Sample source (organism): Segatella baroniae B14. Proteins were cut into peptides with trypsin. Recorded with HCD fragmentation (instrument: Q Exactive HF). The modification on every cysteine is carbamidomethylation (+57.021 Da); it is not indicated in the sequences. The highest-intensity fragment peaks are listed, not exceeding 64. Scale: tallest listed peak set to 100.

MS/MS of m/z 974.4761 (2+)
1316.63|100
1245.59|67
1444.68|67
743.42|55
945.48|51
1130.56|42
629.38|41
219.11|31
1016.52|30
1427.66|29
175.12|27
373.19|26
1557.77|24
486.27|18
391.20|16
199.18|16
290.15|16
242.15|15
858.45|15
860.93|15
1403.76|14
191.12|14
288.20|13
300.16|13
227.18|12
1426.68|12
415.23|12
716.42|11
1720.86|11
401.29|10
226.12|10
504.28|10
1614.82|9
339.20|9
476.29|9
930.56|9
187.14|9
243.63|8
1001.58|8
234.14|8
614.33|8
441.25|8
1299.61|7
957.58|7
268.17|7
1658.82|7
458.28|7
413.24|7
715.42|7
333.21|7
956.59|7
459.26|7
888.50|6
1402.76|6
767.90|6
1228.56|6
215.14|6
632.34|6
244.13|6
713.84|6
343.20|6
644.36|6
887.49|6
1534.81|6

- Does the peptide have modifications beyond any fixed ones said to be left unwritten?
  Modifications to report: none.

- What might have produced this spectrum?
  {"FAATLQADNASDNPMLIR": "90%"}

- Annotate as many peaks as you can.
  - y1+, 175.12
- y2+, 288.20
- y3+, 401.29
- y5+, 629.38
- y6+, 743.42
- y7+, 858.45
- y8+, 945.48
- y9+, 1016.52
- y10+, 1130.56
- y11+, 1245.59
- y12+, 1316.63
- y13+, 1444.68
- y14+, 1557.77
- y15+, 1658.82
- b2+, 219.11
- b3+, 290.15
- b4+, 391.20
- b5+, 504.28
- b6+, 632.34
- y11-NH3+, 1228.56
- y12-NH3+, 1299.61
- y13-H2O+, 1426.68
- y13-NH3+, 1427.66
- y13-H2O++, 713.84
- b4-H2O+, 373.19
- b5-H2O+, 486.27
- b6-H2O+, 614.33
- a2+, 191.12
- a5+, 476.29
- internal-TL-CO, 187.14
- internal-TL, 215.14
- internal-AAT-H2O, 226.12
- internal-LQ, 242.15
- internal-AAT, 244.13
- internal-TLQ, 343.20
Likely also present: LIADMSSDILSRPVDVSK, 2+, precursor 973.51. Ions: b2+ 227.18, y2+ 234.14, y3+ 333.21, b4+ 413.24, y6+ 644.36, y8+ 887.49, y13+ 1402.76